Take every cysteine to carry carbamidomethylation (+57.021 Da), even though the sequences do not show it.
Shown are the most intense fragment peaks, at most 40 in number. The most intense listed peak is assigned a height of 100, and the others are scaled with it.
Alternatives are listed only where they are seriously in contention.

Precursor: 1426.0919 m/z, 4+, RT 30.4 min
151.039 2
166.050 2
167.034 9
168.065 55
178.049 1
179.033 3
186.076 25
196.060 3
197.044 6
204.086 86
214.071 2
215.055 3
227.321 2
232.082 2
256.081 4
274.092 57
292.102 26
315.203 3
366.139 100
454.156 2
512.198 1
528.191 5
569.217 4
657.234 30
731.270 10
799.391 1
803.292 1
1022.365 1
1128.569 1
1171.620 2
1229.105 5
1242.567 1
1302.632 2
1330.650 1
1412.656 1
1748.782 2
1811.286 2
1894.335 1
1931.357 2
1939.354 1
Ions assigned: nothing assigned
Best candidate: not identified
Observed mass: 5700.338 Da

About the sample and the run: Conditions of this sample: material: plasma. Proteins were subjected to digestion with trypsin. The peptide ions were fragmented by HCD.